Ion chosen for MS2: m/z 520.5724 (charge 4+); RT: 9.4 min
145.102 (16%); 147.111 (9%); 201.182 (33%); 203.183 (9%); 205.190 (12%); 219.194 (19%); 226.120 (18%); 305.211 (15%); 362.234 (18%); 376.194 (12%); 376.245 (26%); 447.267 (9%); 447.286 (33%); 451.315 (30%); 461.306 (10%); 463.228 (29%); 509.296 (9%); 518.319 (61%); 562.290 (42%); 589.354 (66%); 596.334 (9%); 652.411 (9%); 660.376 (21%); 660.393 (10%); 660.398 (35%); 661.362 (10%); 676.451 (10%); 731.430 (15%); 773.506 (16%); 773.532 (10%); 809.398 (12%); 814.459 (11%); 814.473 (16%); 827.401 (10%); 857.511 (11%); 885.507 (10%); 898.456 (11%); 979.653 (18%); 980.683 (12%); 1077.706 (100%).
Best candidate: (itraq8)-AAAAAATAVPPK(itraq8)K(itraq8) [high, 99%]
PTMs: an iTRAQ 8-plex tag on the N-terminus, an iTRAQ 8-plex tag on K12 and an iTRAQ 8-plex tag on K13 | Chemical formula: C73[13C]21H163N24[15N]3O24 | Explained intensity: 50% | Order not shown by the fragments: T7-V9, P11-K12
Peak assignments:
m/z 305.211: cleaved tag
m/z 376.245: b1+
m/z 447.286: b2+
m/z 451.315: y1+
m/z 518.319: b3+
m/z 589.354: b4+
m/z 660.398: b5+
m/z 731.430: b6+
m/z 814.473: b7-H2O+
m/z 885.507: b8-H2O+
m/z 980.683: y3+
m/z 1077.706: y4+

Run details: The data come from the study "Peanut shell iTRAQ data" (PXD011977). This sample is of Arachis hypogaea origin. Experimental condition: run type: fraction series; material: shell; extract: high-pH reversed-phase peptide fraction; itraq channels: mixed treatment conditions. The peptides come from proteins digested with trypsin. Mass spectrometer used: TripleTOF 5600.